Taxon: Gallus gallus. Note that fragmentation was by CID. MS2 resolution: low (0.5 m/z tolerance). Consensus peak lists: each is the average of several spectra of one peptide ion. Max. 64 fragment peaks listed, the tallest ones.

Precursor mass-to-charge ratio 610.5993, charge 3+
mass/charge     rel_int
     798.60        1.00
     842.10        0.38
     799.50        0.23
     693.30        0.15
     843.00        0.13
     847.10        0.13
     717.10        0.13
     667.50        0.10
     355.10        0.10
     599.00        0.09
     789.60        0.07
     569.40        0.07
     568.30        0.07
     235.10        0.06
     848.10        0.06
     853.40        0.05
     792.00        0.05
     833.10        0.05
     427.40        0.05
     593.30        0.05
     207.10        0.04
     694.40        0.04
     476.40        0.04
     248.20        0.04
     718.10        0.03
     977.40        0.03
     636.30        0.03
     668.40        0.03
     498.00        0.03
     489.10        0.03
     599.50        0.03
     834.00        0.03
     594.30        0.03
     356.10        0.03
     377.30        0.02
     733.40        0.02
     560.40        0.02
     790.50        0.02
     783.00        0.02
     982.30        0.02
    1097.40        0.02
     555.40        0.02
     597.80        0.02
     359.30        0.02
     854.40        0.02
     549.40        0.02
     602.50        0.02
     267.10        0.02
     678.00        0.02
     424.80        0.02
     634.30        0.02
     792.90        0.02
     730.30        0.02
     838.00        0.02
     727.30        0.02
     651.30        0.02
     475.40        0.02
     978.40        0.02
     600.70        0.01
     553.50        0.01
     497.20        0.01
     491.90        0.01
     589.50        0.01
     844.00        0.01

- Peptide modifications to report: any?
  Yes. Modification list: carbamidomethylation on C9 and carbamidomethylation on C11.

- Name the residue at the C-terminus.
  The residue is lysine (K).

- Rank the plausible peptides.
  FSYVHVDEC[+57.0215]GC[+57.0215]VETK
Chance of being right: 0.99

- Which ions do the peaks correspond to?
  207.10 a2; 235.10 b2; 248.20 y2; 377.30 y3; 427.40 y7^2; 476.40 y4; 569.40 b9^2; 597.80 b10^2; 599.00 y10^2; 634.30 b5; 636.30 y5; 667.50 y11^2; 693.30 y6; 694.40 y6+i; 717.10 y12^2; 733.40 b6; 792.00 b13^2; 798.60 y13^2; 842.10 y14^2; 853.40 y7; 854.40 y7+i; 977.40 b8; 978.40 b8+i; 982.30 y8; 1097.40 y9

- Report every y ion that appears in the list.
  y2, y3, y4, y5, y6, y7, y8, y9, y10, y11, y12, y13 and y14.

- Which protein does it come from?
  Mucin-5B (MUC5B, Q98UI9), residues 2088 to 2102.